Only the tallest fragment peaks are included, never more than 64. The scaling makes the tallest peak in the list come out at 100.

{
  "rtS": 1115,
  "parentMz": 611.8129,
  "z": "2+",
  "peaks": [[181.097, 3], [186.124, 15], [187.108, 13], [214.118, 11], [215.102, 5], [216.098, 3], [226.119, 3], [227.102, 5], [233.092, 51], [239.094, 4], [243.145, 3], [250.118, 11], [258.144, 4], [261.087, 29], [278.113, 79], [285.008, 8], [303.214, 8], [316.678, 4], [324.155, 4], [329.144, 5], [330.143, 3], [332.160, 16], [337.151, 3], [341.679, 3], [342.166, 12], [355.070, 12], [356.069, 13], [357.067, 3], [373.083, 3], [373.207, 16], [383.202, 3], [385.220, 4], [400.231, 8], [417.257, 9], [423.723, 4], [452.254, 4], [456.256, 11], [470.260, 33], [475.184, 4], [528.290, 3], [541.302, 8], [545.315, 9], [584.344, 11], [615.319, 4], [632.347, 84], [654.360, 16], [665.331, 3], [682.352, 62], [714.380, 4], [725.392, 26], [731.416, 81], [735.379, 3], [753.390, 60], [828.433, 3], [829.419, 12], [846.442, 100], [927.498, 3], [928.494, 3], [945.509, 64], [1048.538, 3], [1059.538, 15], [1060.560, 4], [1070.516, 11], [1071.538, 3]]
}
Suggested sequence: YNVDVSQNKR, 0.99
Modified residues: none; Precursor error: +0.9 ppm; Backbone bonds with an ion: 7 of 9; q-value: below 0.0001; Taxon: Leishmania mexicana; Measured neutral mass: 1221.611 Da; Order not fixed by the main ion series: Y1-N2, K9-R10
Matched peaks: 186.124 (internal NV-28); 187.108 (internal VS); 214.118 (internal NV); 215.102 (internal VD); 216.098 (internal SQ); 243.145 (internal NK); 250.118 (a2); 261.087 (b2-17); 278.113 (b2); 303.214 (y2); 316.678 (y5^2+); 329.144 (internal NVD); 330.143 (internal SQN); 400.231 (y3-17); 417.257 (y3); 423.723 (y7^2+); 475.184 (b4-17); 528.290 (y4-17); 545.315 (y4); 615.319 (y5-17); 632.347 (y5); 731.416 (y6); 828.433 (y7-18); 829.419 (y7-17); 846.442 (y7); 927.498 (y8-18); 928.494 (y8-18 M+1); 945.509 (y8)
Probable co-eluting peptide: RVEAPEAPPEK [z=2] - 373.207 (y3); 385.220 (b3); 456.256 (b4); 470.260 (y4); 541.302 (y5); 682.352 (b6); 753.390 (b7)

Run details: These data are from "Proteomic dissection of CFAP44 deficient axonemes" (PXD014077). Taxon: Leishmania mexicana MHOM/GT/2001/U1103. Cleavage enzyme: trypsin. For these measurements the instrument was Q Exactive and fragmentation was done by HCD.